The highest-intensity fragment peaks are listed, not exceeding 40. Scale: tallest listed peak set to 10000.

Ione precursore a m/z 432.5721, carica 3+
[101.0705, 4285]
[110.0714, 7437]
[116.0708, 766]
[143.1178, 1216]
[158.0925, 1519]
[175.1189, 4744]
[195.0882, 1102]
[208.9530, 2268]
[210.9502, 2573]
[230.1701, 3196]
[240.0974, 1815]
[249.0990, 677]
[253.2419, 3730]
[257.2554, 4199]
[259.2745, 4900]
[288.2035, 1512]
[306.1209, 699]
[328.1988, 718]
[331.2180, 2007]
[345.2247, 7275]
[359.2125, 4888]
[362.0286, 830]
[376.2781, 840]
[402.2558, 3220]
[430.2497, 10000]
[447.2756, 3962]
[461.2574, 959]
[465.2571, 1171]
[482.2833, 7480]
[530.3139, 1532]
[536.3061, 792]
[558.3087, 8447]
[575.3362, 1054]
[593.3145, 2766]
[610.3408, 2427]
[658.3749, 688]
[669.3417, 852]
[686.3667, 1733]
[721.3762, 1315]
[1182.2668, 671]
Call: [TMT6plex]-EAQQQHGLR
ID confidence: 0.99
Mods: a TMT 6/10/11-plex tag on the N-terminus; Elemental formula: C51[13C]4H91N18[15N]O17; Monoisotopic mass: 1294.6945 Da; Precursor error: -0.0 ppm; Share of listed intensity explained: 72%; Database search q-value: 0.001; Source protein: Signal recognition particle subunit SRP68 (MGAL_10B033792, A0A8B6H4W1); Position in protein: 45-53; Protein's organism: Mytilus galloprovincialis; Precursor neutral mass: 1294.694 Da
Explained peaks: 101.0705 = Imm-Q; 110.0714 = Imm-H; 158.0925 = y1-17; 175.1189 = y1; 195.0882 = internal HG; 230.1701 = tag ion; 288.2035 = y2; 328.1988 = y3-17; 331.2180 = a1; 345.2247 = y3; 359.2125 = b1; 402.2558 = a2; 430.2497 = b2; 465.2571 = y4-17; 482.2833 = y4; 530.3139 = a3; 558.3087 = b3; 593.3145 = y5-17; 610.3408 = y5; 658.3749 = a4; 669.3417 = b4-17; 686.3667 = b4; 721.3762 = y6-17

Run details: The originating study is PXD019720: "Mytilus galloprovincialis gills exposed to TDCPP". The sample derives from Mytilus galloprovincialis. Sample conditions: run type: fraction series; material: gills; mixed conditions: control, solvent control (acetone) and TDCPP 10 µg/L at 7 and 28 days; extract: high pH reversed-phase peptide fraction; fraction: fraction 2. Proteins were proteolysed with trypsin. MS/MS acquired on LTQ Orbitrap Elite.